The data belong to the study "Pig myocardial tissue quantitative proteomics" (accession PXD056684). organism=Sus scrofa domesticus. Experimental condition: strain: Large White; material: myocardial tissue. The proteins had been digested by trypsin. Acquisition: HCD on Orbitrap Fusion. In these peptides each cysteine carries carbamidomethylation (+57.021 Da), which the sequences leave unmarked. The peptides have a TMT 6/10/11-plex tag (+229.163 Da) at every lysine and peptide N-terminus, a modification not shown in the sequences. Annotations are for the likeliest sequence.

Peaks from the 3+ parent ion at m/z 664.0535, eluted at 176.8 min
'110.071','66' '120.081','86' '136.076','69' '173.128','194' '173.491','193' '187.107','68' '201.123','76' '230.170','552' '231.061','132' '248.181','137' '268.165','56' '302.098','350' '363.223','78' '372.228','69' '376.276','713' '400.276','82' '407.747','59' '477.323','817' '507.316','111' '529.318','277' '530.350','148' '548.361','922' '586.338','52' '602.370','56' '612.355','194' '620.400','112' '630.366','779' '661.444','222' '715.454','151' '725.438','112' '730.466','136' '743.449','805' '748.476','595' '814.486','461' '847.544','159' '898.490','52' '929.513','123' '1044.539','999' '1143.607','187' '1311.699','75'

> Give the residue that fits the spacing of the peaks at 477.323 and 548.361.
The interval measures 71.038 and matches alanine (A), residue mass 71.037.

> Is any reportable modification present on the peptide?
Yes, it bears deamidation on N7.

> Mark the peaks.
[(376.276, "y1 +K"), (477.323, "y2 +T"), (548.361, "y3 +A"), (661.444, "y4 +L"), (748.476, "y5 +S"), (847.544, "y6 +V"), (400.276, "b2 +GL"), (529.318, "b3 +E"), (630.366, "b4 +T"), (743.449, "b5 +I"), (814.486, "b6 +A"), (929.513, "b7 +N[+0.9840]"), (1044.539, "b8 +D"), (1143.607, "b9 +V"), (530.350, "y3-H2O"), (730.466, "y5-H2O"), (612.355, "b4-H2O"), (725.438, "b5-H2O"), (1311.699, "b11-H2O"), (602.370, "a4"), (715.454, "a5"), (173.128, "int(SL-CO)"), (187.107, "int(VS)"), (201.123, "int(SL)"), (231.061, "int(N[+0.9840]D)"), (302.098, "int(AN[+0.9840]D)"), (230.170, "cleaved tag")]

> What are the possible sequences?
GLETIAN[+0.9840]DVVSLATK
Confidence in the match: very high, 99%

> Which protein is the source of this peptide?
Acetyltransferase component of pyruvate dehydrogenase complex (A0A8D2A4H4), residues 554 to 568; number of other genes with the same peptide: 22.

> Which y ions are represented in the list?
y1, y2, y3, y4, y5 and y6.

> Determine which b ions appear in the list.
b2, b3, b4, b5, b6, b7, b8 and b9.

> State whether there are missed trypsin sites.
No site was missed.